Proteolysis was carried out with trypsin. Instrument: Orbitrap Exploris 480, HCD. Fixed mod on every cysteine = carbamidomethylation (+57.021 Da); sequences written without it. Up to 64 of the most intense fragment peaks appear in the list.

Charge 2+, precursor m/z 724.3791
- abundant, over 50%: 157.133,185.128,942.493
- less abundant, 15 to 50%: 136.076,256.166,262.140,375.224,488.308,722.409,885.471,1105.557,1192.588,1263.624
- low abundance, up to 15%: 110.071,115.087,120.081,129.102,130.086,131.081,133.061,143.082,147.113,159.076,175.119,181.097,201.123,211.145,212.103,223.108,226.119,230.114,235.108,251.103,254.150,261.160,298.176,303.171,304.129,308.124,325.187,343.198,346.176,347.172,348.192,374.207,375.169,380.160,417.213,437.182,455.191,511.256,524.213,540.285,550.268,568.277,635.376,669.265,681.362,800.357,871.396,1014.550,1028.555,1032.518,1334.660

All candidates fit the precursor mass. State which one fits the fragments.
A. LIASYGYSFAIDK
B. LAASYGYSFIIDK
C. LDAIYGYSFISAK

Best fit: B
Counting the matched b and y ions gives 4 for A, 15 for B and 2 for C.

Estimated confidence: high
Fragment ions: 147.113 -> y1, 262.140 -> y2, 375.224 -> y3, 488.308 -> y4, 635.376 -> y5, 722.409 -> y6, 885.471 -> y7, 942.493 -> y8, 1105.557 -> y9, 1192.588 -> y10, 1263.624 -> y11, 1334.660 -> y12, 185.128 -> b2, 256.166 -> b3, 343.198 -> b4, 129.102 -> y1-18, 130.086 -> y1-17, 325.187 -> b4-18, 157.133 -> a2, 115.087 -> AA-28 internal, 131.081 -> AS-28 internal, 143.082 -> AA internal, 159.076 -> AS internal, 212.103 -> AAS-18 internal, 223.108 -> SY-28 internal, 230.114 -> AAS internal, 235.108 -> SF internal, 251.103 -> SY internal, 261.160 -> FI internal, 308.124 -> SYG internal, 348.192 -> SFI internal, 455.191 -> GYSF internal, 511.256 -> YSFI internal, 120.081 -> immonium F, 136.076 -> immonium Y